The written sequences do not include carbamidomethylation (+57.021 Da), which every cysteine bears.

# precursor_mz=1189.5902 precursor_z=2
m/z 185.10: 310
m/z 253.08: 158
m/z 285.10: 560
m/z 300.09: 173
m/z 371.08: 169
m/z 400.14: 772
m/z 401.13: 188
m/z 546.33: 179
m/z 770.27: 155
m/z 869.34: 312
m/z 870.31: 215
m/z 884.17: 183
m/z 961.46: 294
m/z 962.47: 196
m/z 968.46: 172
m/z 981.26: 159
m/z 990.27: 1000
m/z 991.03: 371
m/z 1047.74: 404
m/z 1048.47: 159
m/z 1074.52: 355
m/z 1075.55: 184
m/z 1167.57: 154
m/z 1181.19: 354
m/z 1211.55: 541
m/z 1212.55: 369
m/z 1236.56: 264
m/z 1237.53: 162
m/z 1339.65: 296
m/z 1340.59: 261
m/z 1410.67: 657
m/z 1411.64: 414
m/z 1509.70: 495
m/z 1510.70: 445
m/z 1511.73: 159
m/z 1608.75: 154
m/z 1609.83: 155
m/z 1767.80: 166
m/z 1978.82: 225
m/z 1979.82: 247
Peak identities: 185.10 -> y1 +R[+10.0083], 300.09 -> y2 +D, 546.33 -> y4 +FV, 961.46 -> y8, 1074.52 -> y9 +L, 1211.55 -> y10 +H, 1339.65 -> y11 +Q, 1410.67 -> y12 +A, 1509.70 -> y13 +V, 1608.75 -> y14 +V, 884.17 -> y16++ +SA, 1978.82 -> y18 +PD, 1047.74 -> y19++ +D, 285.10 -> b2 +FH, 400.14 -> b3 +D, 770.27 -> b7, 869.34 -> b8 +V, 968.46 -> b9 +V, 1167.57 -> b11 +AQ, 990.27 -> y18++ or b18++, 401.13 -> b3 isotope, 870.31 -> b8 isotope, 962.47 -> y8 isotope, 1075.55 -> y9 isotope, 1212.55 -> y10 isotope, 1340.59 -> y11 isotope, 1411.64 -> y12 isotope, 1510.70 -> y13 isotope, 1609.83 -> y14 isotope
Ranked matches:
1) FHDPDSAVVAQHLTNTVFVDR[+10.0083], firm
Mods: a heavy SILAC label on R21; Elemental formula: C99[13C]6H158N26[15N]4O33; Precursor error: -1.3 ppm; Explained intensity: 81%; Bond coverage: 13 of 20; Protein's organism: Homo sapiens; Order not fixed by the main ion series: F1-H2, P4-D5, S6-A7, T14-V17, F18-V19

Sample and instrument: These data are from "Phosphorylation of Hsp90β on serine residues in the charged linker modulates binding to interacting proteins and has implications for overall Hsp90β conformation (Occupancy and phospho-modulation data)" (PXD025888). The sample was obtained from Homo sapiens. The spectra were recorded on Orbitrap Fusion. The fragment scans are low resolution (about ±0.5 m/z).